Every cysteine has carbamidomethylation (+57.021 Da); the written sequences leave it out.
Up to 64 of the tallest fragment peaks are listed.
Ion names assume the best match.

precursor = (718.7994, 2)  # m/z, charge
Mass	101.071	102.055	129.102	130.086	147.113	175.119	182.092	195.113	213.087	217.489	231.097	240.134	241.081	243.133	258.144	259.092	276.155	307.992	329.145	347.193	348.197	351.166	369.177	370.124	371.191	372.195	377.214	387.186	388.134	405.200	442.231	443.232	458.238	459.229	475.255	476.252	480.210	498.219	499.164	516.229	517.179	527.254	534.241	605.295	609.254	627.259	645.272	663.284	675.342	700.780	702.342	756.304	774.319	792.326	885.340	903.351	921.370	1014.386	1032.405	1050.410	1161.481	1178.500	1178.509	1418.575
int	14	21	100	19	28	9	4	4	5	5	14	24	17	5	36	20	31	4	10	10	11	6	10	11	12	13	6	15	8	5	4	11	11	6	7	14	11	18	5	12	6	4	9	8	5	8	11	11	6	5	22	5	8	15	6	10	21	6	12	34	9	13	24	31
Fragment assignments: 129.102 = y1-H2O; 258.144 = y2-H2O; 1050.410 = y8; 276.155 = y2; 147.113 = y1; 1178.509 = y9; 921.370 = y7; 102.055 = a1; 259.092 = b2; 130.086 = y1-NH3; 498.219 = b4-H2O; 241.081 = b2-H2O; 387.186 = b3; 792.326 = y6; 231.097 = a2; 516.229 = b4; 1032.405 = b8; 370.124 = int(EEE-H2O); 645.272 = b5; 663.284 = y5; 903.351 = b7; 369.177 = b3-H2O; 1161.481 = y9-NH3; 534.241 = y4; 627.259 = b5-H2O; 388.134 = int(EEE); 774.319 = b6; 885.340 = b7-H2O; 517.179 = int(EEEE); 1014.386 = b8-H2O; 405.200 = y3; 756.304 = b6-H2O
Suggested sequence: EEKEEEEEEEK, almost certain, 99%
Modifications: none; Formula: C57H89N13O30; Explained intensity: 65%; Measured neutral mass: 1435.584 Da

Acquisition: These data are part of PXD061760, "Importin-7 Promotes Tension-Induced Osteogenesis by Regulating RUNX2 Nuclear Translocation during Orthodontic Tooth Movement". organism=Rattus norvegicus. Cleaved with trypsin. Instrument for these spectra: Q Exactive. The software merged each recognised isotope cluster into one peak at charge 1.